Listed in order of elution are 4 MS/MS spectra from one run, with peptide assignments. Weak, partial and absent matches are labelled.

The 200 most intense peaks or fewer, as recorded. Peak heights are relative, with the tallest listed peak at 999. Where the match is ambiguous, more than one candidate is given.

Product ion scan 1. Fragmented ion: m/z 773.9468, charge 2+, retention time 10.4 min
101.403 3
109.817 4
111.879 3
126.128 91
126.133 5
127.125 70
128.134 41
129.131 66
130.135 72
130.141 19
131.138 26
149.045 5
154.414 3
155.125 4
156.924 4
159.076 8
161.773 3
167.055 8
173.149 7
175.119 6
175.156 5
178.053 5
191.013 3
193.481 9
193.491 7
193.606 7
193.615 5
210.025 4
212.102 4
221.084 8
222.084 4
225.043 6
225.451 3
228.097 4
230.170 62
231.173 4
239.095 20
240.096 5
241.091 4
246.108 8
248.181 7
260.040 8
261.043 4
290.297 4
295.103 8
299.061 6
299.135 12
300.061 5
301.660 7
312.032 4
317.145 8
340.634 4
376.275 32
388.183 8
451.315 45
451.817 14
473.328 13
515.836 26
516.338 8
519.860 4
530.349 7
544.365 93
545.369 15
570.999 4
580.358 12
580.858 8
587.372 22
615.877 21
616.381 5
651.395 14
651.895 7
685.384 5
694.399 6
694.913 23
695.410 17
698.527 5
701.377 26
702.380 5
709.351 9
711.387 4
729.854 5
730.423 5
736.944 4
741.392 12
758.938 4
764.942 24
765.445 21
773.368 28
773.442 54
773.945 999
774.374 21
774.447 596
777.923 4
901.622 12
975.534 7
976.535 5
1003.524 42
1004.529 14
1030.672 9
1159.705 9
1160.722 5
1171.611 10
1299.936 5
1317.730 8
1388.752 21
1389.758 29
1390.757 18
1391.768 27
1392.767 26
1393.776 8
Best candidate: SASAAEEK[TMT6plex]PAK[TMT6plex]
P(correct): 99%
Runners-up: -
PTMs: a TMT 6/10/11-plex tag on K8 and a TMT 6/10/11-plex tag on K11
Intensity explained: 80%
Fragment matches: 126.128 [reporter] | 126.133 [reporter] | 127.125 [reporter] | 128.134 [reporter] | 129.131 [reporter] | 130.135 [reporter] | 130.141 [reporter] | 131.138 [reporter] | 159.076 [b2] | 228.097 [b3-H2O] | 230.170 [cleaved tag] | 231.173 [cleaved tag isotope] | 246.108 [b3] | 299.135 [b4-H2O] | 317.145 [b4] | 376.275 [y1] | 388.183 [b5] | 515.836 [y5^2+] | 516.338 [y5^2+ isotope] | 544.365 [y3] | 545.369 [y3 isotope] | 580.358 [y6^2+] | 580.858 [y6^2+ isotope] | 615.877 [y7^2+] | 616.381 [y7^2+ isotope] | 651.395 [y8^2+] | 651.895 [y8^2+ isotope] | 694.913 [y9^2+] | 695.410 [y9^2+ isotope] | 730.423 [y10^2+] | 764.942 [p-H2O^2+] | 765.445 [p-H2O^2+ isotope] | 773.945 [p^2+] | 774.447 [p^2+ isotope] | 901.622 [y4] | 975.534 [a8] | 976.535 [a8 isotope] | 1003.524 [b8] | 1004.529 [b8 isotope] | 1030.672 [y5] | 1159.705 [y6] | 1171.611 [b10]

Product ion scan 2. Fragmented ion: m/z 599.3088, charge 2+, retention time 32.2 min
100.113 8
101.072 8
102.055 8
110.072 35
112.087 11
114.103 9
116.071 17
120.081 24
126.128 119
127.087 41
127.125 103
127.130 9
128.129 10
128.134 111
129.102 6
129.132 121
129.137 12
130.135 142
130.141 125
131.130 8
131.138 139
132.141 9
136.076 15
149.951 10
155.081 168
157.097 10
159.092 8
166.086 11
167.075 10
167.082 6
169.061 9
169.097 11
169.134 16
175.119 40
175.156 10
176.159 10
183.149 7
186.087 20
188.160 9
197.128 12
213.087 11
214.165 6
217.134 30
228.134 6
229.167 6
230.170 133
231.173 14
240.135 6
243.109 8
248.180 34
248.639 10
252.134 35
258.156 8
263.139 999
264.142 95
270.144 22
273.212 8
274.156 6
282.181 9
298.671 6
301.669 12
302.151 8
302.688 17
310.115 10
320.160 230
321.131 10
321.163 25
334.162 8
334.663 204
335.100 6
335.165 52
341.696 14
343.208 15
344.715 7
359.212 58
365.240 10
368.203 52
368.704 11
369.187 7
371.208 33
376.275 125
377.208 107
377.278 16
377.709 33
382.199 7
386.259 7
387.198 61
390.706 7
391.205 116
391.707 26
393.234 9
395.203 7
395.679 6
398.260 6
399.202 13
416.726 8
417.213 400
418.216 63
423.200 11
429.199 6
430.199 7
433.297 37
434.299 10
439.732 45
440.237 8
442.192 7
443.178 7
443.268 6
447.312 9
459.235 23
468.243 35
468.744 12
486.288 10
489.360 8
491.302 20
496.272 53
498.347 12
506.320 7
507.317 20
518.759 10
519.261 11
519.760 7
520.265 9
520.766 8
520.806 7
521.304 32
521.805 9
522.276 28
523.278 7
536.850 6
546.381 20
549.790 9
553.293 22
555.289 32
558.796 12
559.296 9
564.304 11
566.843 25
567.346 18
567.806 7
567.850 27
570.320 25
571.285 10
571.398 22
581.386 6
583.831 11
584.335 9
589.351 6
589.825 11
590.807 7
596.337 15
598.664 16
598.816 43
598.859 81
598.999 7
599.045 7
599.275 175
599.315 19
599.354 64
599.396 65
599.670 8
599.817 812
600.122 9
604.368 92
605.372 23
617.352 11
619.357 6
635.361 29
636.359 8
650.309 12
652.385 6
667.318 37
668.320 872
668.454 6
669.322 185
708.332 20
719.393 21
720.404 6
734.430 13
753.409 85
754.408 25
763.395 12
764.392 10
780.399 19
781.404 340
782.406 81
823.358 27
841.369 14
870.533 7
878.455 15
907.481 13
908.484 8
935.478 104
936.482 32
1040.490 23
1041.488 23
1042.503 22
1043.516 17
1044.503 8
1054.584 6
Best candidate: [TMT6plex]-EHGDIPGPF
P(correct): 99%
Runners-up: -
PTMs: a TMT 6/10/11-plex tag on the N-terminus
Intensity explained: 63%
Fragment matches: 102.055 [Imm-E] | 110.072 [Imm-H] | 120.081 [Imm-F] | 126.128 [reporter] | 127.087 [int. PG-CO] | 127.125 [reporter] | 127.130 [reporter] | 128.129 [reporter] | 128.134 [reporter] | 129.132 [reporter] | 129.137 [reporter] | 130.135 [reporter] | 130.141 [reporter] | 131.138 [reporter] | 132.141 [reporter isotope] | 155.081 [int. PG] | 166.086 [y1] | 230.170 [cleaved tag] | 231.173 [cleaved tag isotope] | 252.134 [int. PGP] | 263.139 [y2] | 264.142 [y2 isotope] | 302.151 [y3-H2O] | 310.115 [int. HGD] | 320.160 [y3] | 321.163 [y3 isotope] | 334.663 [b4^2+] | 335.165 [b4^2+ isotope] | 359.212 [b1] | 382.199 [b5-H2O^2+] | 391.205 [b5^2+] | 391.707 [b5^2+ isotope] | 399.202 [y4-H2O] | 417.213 [y4] | 418.216 [y4 isotope] | 423.200 [int. HGDI] | 439.732 [b6^2+] | 440.237 [b6^2+ isotope] | 459.235 [b7-H2O^2+] | 468.243 [b7^2+] | 468.744 [b7^2+ isotope] | 496.272 [b2] | 553.293 [b3] | 650.309 [b4-H2O] | 668.320 [b4] | 669.322 [b4 isotope] | 753.409 [a5] | 754.408 [a5 isotope] | 763.395 [b5-H2O] | 764.392 [b5-H2O isotope] | 781.404 [b5] | 782.406 [b5 isotope] | 878.455 [b6] | 907.481 [a7] | 908.484 [a7 isotope] | 935.478 [b7] | 936.482 [b7 isotope]

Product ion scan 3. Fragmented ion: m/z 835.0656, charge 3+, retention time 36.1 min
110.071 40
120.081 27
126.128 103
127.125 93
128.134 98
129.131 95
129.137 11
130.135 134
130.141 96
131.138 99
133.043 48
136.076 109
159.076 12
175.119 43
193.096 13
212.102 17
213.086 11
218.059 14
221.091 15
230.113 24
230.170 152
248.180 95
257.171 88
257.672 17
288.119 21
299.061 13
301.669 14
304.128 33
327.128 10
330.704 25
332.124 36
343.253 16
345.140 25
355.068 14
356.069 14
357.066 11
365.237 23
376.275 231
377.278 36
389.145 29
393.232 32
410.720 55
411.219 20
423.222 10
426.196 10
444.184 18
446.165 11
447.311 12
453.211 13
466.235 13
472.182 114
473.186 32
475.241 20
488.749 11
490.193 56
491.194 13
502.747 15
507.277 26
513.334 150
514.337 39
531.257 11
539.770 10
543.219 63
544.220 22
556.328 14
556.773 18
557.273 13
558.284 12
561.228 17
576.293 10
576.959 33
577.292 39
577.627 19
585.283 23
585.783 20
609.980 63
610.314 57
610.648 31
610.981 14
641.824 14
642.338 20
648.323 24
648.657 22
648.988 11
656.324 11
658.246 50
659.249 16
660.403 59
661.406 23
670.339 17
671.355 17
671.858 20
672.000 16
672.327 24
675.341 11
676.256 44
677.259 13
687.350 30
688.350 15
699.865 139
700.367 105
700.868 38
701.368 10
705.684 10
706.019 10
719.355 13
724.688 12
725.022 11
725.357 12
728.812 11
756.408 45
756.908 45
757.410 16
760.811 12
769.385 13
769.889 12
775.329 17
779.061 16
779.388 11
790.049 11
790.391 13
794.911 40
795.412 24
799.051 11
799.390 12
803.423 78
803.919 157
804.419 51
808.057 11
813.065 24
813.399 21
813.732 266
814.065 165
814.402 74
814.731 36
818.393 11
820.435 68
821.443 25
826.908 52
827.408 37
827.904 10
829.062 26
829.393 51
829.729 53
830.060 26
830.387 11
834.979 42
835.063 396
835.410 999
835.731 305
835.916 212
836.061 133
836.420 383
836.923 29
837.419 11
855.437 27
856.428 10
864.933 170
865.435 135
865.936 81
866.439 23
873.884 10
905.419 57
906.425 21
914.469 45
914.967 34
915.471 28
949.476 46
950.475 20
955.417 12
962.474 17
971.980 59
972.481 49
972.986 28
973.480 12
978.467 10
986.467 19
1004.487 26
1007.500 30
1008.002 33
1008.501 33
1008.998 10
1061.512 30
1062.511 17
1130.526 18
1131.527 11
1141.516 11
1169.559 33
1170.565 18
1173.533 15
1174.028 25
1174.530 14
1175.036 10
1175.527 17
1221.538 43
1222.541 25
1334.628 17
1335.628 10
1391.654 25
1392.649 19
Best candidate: [TMT6plex]-Q[Ammonia-loss]GYGTADVGC[Carbamidomethyl]IGYEC[Carbamidomethyl]FHK[TMT6plex]
P(correct): 70%
Runners-up: -
Fragment matches: 110.071 [Imm-H] | 120.081 [Imm-F] | 126.128 [reporter] | 127.125 [reporter] | 128.134 [reporter] | 129.131 [reporter] | 129.137 [reporter] | 130.135 [reporter] | 130.141 [reporter] | 131.138 [reporter] | 133.043 [Imm-C(cam)] | 136.076 [Imm-Y] | 212.102 [int. GTA-H2O] | 230.113 [int. GTA] | 230.170 [cleaved tag] | 257.171 [y2^2+] | 257.672 [y2^2+ isotope] | 288.119 [int. TAD] | 330.704 [y3^2+] | 345.140 [int. GTAD] | 376.275 [y1] | 377.278 [y1 isotope] | 410.720 [y4^2+] | 411.219 [y4^2+ isotope] | 466.235 [y5-H2O^2+] | 475.241 [y5^2+] | 513.334 [y2] | 514.337 [y2 isotope] | 556.773 [y6^2+] | 557.273 [y6^2+ isotope] | 585.283 [y7^2+] | 585.783 [y7^2+ isotope] | 641.824 [y8^2+] | 660.403 [y3] | 661.406 [y3 isotope] | 719.355 [b5] | 820.435 [y4] | 821.443 [y4 isotope] | 829.062 [p-H2O^3+] | 829.393 [p-NH3^3+] | 829.729 [p-NH3^3+ isotope] | 830.060 [p-NH3^3+ 2nd isotope] | 830.387 [p-NH3^3+ 3rd isotope] | 835.063 [p^3+] | 905.419 [b7] | 906.425 [b7 isotope] | 949.476 [y5] | 950.475 [y5 isotope] | 986.467 [b8-H2O] | 1004.487 [b8] | 1061.512 [b9] | 1062.511 [b9 isotope] | 1169.559 [y7] | 1170.565 [y7 isotope] | 1221.538 [b10] | 1222.541 [b10 isotope] | 1334.628 [b11] | 1335.628 [b11 isotope] | 1391.654 [b12] | 1392.649 [b12 isotope]

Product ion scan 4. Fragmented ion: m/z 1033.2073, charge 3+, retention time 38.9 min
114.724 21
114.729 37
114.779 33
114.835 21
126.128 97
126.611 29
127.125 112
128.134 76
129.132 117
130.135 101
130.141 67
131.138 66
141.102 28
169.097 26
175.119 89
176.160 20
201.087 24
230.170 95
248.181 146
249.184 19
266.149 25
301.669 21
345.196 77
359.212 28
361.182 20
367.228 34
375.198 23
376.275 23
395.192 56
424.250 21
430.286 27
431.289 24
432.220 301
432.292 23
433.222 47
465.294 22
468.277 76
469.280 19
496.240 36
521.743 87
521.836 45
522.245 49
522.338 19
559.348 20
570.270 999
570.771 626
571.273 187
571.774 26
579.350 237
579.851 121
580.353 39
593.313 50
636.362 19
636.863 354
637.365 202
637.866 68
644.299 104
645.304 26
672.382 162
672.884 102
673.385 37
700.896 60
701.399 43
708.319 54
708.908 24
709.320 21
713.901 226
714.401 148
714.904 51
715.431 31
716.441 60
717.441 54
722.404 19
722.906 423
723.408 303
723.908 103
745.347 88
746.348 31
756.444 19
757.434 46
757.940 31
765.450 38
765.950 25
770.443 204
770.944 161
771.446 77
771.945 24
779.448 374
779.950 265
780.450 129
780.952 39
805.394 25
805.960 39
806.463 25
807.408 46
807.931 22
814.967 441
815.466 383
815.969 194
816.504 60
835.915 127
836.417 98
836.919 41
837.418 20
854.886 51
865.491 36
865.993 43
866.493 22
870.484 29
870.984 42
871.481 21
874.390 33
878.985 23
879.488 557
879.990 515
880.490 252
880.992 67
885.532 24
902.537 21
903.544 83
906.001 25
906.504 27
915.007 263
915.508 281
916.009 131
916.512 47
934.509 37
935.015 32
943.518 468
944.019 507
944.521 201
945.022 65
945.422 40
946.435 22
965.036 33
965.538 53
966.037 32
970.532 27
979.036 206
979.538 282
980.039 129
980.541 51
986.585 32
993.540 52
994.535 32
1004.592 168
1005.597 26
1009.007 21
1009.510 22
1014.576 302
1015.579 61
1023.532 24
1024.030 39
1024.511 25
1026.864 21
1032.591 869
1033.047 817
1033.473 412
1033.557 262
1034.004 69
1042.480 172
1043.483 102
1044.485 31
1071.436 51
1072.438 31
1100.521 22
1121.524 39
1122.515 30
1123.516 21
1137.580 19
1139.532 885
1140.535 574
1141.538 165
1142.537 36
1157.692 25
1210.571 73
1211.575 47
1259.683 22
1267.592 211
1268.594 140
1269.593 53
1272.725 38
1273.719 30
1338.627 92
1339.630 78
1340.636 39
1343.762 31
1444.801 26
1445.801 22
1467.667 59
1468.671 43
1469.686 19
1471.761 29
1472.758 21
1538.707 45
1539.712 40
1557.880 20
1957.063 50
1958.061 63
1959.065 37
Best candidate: [TMT6plex]-DK[TMT6plex]NLLDDATLAEAGAPPAETPDAGER at M+2
P(correct): 99%
Runners-up: -
PTMs: a TMT 6/10/11-plex tag on the N-terminus and a TMT 6/10/11-plex tag on K2
Intensity explained: 75%
Fragment matches: 126.128 [reporter] | 127.125 [reporter] | 128.134 [reporter] | 129.132 [reporter] | 130.135 [reporter] | 130.141 [reporter] | 131.138 [reporter] | 141.102 [int. AP-CO] | 169.097 [int. AP] | 175.119 [y1] | 201.087 [int. AE] | 230.170 [cleaved tag] | 266.149 [int. APP] | 345.196 [b1] | 361.182 [y3] | 395.192 [int. PPAE] | 432.220 [y4] | 433.222 [y4 isotope] | 465.294 [b4^2+] | 496.240 [int. PPAET] | 521.743 [y10^2+] | 521.836 [b5^2+] | 522.245 [y10^2+ isotope] | 522.338 [b5^2+ isotope] | 570.270 [y11^2+] | 570.771 [y11^2+ isotope] | 571.273 [y11^2+ 2nd isotope] | 571.774 [y11^2+ 3rd isotope] | 579.350 [b6^2+] | 579.851 [b6^2+ isotope] | 580.353 [b6^2+ 2nd isotope] | 636.863 [b7^2+] | 637.365 [b7^2+ isotope] | 637.866 [b7^2+ 2nd isotope] | 644.299 [y6] | 645.304 [y6 isotope] | 672.382 [b8^2+] | 672.884 [b8^2+ isotope] | 673.385 [b8^2+ 2nd isotope] | 713.901 [b9-H2O^2+] | 714.401 [b9-H2O^2+ isotope] | 714.904 [b9-H2O^2+ 2nd isotope] | 722.906 [b9^2+] | 723.408 [b9^2+ isotope] | 723.908 [b9^2+ 2nd isotope] | 745.347 [y7] | 746.348 [y7 isotope] | 770.443 [b10-H2O^2+] | 770.944 [b10-H2O^2+ isotope] | 771.446 [b10-H2O^2+ 2nd isotope] | 771.945 [b10-H2O^2+ 3rd isotope] | 779.448 [b10^2+] | 779.950 [b10^2+ isotope] | 780.450 [b10^2+ 2nd isotope] | 780.952 [b10^2+ 3rd isotope] | 805.960 [b11-H2O^2+] | 806.463 [b11-H2O^2+ isotope] | 814.967 [b11^2+] | 815.466 [b11^2+ isotope] | 815.969 [b11^2+ 2nd isotope] | 816.504 [b3] | 870.484 [b12-H2O^2+] | 870.984 [b12-H2O^2+ isotope] | 871.481 [b12-H2O^2+ 2nd isotope] | 874.390 [y8] | 879.488 [b12^2+] | 879.990 [b12^2+ isotope] | 880.490 [b12^2+ 2nd isotope] | 880.992 [b12^2+ 3rd isotope] | 906.001 [b13-H2O^2+] | 906.504 [b13-H2O^2+ isotope] | 915.007 [b13^2+] | 915.508 [b13^2+ isotope] | 916.009 [b13^2+ 2nd isotope] | 916.512 [b13^2+ 3rd isotope] | 934.509 [b14-H2O^2+] | 935.015 [b14-H2O^2+ isotope] | 943.518 [b14^2+] | 944.019 [b14^2+ isotope] | 944.521 [b14^2+ 2nd isotope] | 945.022 [b14^2+ 3rd isotope] | 945.422 [y9] | 979.036 [b15^2+] | 979.538 [b15^2+ isotope] | 980.039 [b15^2+ 2nd isotope] | 980.541 [b15^2+ 3rd isotope] | 1026.864 [p-NH3^3+] | 1042.480 [y10] | 1043.483 [y10 isotope] | 1044.485 [y10 2nd isotope] | 1121.524 [y11-H2O] | 1139.532 [y11] | 1140.535 [y11 isotope] | 1141.538 [y11 2nd isotope] | 1142.537 [y11 3rd isotope] | 1157.692 [b6] | 1210.571 [y12] | 1211.575 [y12 isotope] | 1267.592 [y13] | 1268.594 [y13 isotope] | 1269.593 [y13 2nd isotope] | 1272.725 [b7] | 1273.719 [b7 isotope] | 1338.627 [y14] | 1339.630 [y14 isotope] | 1340.636 [y14 2nd isotope] | 1343.762 [b8] | 1444.801 [b9] | 1445.801 [b9 isotope] | 1467.667 [y15] | 1468.671 [y15 isotope] | 1469.686 [y15 2nd isotope] | 1538.707 [y16] | 1539.712 [y16 isotope] | 1557.880 [b10] | 1957.063 [b15] | 1958.061 [b15 isotope] | 1959.065 [b15 2nd isotope]

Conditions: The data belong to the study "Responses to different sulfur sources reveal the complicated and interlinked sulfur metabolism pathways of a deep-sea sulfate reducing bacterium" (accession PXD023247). Sample species: Oceanidesulfovibrio marinus. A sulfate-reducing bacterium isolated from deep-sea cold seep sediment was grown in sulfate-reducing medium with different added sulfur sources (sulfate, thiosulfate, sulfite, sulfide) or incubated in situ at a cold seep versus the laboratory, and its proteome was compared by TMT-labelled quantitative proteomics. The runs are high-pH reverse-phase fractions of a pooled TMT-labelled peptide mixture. Enzyme used for proteolysis: trypsin. Measured on Q Exactive Plus (HCD).